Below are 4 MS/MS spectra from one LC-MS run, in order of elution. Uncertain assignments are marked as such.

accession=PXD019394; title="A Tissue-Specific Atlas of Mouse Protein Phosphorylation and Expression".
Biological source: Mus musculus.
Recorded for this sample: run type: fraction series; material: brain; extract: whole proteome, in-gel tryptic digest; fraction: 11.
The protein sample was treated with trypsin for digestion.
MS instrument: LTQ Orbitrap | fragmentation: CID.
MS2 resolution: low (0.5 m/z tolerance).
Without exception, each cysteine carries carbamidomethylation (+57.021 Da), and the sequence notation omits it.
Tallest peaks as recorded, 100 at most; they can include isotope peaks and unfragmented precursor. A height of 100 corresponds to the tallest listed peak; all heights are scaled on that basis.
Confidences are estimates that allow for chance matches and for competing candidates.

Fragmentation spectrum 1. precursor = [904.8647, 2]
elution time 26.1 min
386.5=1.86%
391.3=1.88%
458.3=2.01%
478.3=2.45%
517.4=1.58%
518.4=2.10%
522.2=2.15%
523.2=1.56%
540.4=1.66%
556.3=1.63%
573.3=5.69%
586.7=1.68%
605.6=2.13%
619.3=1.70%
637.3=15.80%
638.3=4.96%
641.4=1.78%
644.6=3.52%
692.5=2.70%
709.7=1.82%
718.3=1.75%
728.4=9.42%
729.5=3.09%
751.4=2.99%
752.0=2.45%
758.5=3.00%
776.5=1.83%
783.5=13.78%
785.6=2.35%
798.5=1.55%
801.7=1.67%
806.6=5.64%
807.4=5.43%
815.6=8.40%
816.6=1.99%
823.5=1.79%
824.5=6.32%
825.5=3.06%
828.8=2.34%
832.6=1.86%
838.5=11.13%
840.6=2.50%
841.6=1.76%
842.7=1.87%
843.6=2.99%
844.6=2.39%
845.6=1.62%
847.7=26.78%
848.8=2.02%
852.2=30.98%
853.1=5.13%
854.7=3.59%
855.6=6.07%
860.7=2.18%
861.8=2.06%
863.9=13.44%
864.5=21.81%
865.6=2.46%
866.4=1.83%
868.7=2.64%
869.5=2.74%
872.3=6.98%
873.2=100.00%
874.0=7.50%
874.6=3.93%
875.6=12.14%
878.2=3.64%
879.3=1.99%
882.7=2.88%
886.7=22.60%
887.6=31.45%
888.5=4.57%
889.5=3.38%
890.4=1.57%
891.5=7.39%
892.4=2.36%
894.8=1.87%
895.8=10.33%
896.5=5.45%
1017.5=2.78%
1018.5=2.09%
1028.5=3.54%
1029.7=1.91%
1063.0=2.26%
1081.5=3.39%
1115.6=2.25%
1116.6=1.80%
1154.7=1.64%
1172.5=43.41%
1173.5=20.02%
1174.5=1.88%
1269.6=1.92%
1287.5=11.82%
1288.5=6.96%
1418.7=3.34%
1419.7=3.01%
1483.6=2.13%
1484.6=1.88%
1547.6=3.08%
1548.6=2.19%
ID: DKM[+15.9949]MN[+0.9840]GSHYSYSESR, 0.80; alternatively DKMM[+15.9949]N[+0.9840]GSHYSYSESR, 0.15
The fragments leave the site open.
Neutral mass: 1807.715 Da
Labelled peaks (best match):
- y4, 478.3
- b4, 522.2
- b5, 637.3
- b5 isotope, 638.3
- y6, 728.4
- y6 isotope, 729.5
- y13 2+, 783.5
- y14-H2O 2+, 838.5
- y14 2+, 847.7
- y7, 891.5
- y7 isotope, 892.4
- prec-H2O 2+, 895.8
- y8, 1028.5
- b9, 1081.5
- y9, 1115.6
- y9 isotope, 1116.6
- y10, 1172.5
- y10 isotope, 1173.5
- y11, 1287.5
- y11 isotope, 1288.5

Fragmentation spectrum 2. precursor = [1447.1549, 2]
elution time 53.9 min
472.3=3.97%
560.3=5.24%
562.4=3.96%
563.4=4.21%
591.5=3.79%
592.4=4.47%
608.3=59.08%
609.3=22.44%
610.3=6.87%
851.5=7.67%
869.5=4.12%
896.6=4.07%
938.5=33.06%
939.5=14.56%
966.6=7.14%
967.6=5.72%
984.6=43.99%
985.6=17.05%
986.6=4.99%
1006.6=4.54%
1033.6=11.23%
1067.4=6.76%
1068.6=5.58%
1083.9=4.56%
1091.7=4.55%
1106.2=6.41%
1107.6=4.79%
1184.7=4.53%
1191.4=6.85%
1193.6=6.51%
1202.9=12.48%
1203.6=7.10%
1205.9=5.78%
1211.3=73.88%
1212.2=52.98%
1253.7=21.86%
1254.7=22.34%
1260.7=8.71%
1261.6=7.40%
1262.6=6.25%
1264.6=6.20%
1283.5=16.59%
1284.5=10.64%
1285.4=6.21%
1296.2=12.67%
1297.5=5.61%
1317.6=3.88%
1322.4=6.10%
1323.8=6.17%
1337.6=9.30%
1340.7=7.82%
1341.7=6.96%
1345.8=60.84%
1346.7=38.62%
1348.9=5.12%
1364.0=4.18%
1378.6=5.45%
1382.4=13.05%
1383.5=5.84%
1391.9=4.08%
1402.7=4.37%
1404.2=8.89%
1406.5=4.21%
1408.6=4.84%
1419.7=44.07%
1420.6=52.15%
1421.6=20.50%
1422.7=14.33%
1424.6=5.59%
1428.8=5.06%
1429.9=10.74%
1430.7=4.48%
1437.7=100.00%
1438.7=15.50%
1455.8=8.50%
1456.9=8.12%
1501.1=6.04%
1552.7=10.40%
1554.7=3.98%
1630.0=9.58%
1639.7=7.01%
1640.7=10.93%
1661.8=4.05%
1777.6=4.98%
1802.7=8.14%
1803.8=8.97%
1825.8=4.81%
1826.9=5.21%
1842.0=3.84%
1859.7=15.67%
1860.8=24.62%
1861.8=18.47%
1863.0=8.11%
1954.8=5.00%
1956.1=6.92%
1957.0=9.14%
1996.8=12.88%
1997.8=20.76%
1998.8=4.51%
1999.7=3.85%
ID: SDVAVPLTLHGYSDPGSEESGADCSVSR selected as M+1, 0.99
Neutral mass: 2892.295 Da (M+1 peak)
Labelled peaks:
- b5, 472.3
- y5, 608.3
- y5 isotope, 609.3
- b9, 896.6
- y9, 938.5
- y9 isotope, 939.5
- b10, 1033.6
- y10, 1067.4
- y10 isotope, 1068.6
- y23 2+, 1211.3
- b12, 1253.7
- y24 2+, 1260.7
- y12, 1283.5
- y12 isotope, 1284.5
- y25 2+, 1296.2
- y26 2+, 1345.8
- y14-NH3, 1420.6
- y14-NH3 isotope, 1421.6
- b14, 1455.8
- b14 isotope, 1456.9
- y15, 1552.7
- y16, 1639.7
- y17, 1802.7
- y17 isotope, 1803.8
- b18, 1825.8
- b18 isotope, 1826.9
- y18, 1859.7
- b19, 1954.8
- y19, 1996.8

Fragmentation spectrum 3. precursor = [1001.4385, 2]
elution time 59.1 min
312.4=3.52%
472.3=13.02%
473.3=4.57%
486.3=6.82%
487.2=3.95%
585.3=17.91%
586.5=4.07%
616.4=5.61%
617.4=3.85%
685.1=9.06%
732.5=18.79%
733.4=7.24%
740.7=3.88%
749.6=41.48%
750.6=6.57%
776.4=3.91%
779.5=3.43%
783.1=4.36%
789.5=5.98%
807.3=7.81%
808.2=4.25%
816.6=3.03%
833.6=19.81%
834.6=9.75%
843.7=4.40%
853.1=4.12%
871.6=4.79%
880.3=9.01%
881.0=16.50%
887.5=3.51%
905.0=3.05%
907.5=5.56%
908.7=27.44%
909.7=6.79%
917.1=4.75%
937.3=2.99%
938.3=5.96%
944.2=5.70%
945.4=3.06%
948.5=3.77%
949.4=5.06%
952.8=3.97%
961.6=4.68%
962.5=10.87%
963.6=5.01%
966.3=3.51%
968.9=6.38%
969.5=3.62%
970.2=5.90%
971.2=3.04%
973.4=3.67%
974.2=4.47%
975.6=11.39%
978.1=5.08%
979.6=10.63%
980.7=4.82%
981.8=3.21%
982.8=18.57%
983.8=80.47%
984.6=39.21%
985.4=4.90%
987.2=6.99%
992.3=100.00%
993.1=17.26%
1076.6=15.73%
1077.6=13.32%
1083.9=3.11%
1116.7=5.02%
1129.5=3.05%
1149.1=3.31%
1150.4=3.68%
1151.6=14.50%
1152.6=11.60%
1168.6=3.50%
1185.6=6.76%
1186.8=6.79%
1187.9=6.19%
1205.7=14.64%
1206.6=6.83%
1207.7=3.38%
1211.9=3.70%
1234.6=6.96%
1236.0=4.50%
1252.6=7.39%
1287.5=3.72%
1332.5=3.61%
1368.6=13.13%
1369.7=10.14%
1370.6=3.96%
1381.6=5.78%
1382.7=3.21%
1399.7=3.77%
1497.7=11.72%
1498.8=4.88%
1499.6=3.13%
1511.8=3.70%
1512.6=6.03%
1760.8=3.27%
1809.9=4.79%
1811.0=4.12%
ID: QIFDEYEN[+0.9840]ETFLCHR, 0.70; alternatively QIFDEYENETFLCHR selected as M+1, 0.10; alternatively Q[+0.9840]IFDEYENETFLCHR, 0.05
Neutral mass: 2000.862 Da
Labelled peaks (best match):
- y2, 312.4
- y3, 472.3
- y3 isotope, 473.3
- b4-H2O, 486.3
- y4, 585.3
- y4 isotope, 586.5
- b5-NH3, 616.4
- y5, 732.5
- y5 isotope, 733.4
- y11 2+, 749.6
- b6-NH3, 779.5
- y6, 833.6
- y6 isotope, 834.6
- y13 2+, 881.0
- b7-H2O, 907.5
- y7-NH3, 945.4
- y7, 962.5
- y7 isotope, 963.6
- prec-H2O 2+, 992.3
- b9-H2O, 1151.6
- b10-H2O, 1252.6
- b11-H2O, 1399.7
- y13, 1760.8
- b14-H2O, 1809.9

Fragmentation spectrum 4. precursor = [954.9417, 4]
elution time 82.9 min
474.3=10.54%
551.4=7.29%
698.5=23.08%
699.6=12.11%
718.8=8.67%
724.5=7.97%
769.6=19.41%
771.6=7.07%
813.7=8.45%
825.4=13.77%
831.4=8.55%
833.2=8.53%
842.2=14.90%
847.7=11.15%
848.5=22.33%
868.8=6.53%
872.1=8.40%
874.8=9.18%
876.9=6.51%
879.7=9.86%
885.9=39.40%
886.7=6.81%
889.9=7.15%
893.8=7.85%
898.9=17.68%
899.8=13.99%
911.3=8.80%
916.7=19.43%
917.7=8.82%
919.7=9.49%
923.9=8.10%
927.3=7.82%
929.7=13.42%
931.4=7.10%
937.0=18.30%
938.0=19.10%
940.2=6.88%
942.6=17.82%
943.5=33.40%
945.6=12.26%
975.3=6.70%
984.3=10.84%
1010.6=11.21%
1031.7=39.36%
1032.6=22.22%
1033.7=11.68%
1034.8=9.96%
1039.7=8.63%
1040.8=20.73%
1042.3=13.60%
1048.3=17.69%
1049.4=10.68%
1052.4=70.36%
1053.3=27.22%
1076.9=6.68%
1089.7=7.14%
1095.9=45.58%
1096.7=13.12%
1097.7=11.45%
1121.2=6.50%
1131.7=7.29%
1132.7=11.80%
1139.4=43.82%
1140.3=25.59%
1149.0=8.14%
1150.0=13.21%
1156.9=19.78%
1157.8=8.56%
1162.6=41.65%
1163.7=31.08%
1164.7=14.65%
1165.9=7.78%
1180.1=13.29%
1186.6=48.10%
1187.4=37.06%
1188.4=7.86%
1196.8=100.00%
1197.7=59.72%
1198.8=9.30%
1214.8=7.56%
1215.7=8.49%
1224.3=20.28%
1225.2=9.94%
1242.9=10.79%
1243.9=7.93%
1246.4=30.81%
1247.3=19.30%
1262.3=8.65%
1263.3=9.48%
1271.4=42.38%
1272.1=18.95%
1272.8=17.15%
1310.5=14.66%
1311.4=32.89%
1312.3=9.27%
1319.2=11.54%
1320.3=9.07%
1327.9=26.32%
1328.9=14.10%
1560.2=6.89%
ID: LISLSEQNLVDCSHAQ[+0.9840]GNQGCN[+0.9840]GGLMDFAFQYIK, 0.40; alternatively LISLSEQN[+0.9840]LVDCSHAQGNQGCN[+0.9840]GGLMDFAFQYIK, 0.25; alternatively LISLSEQNLVDCSHAQGN[+0.9840]QGCN[+0.9840]GGLMDFAFQYIK, 0.10
The fragments leave the site open.
Neutral mass: 3815.738 Da
Labelled peaks (best match):
- y4, 551.4
- y5, 698.5
- y5 isotope, 699.6
- y6, 769.6
- b7, 771.6
- y14 2+, 833.2
- y7, 916.7
- y7 isotope, 917.7
- y8, 1031.7
- y8 isotope, 1032.6
- b19-H2O 2+, 1039.7
- y9, 1162.6
- y9 isotope, 1163.7
- b24 2+, 1271.4
- b25-H2O 2+, 1319.2
- b29 2+, 1560.2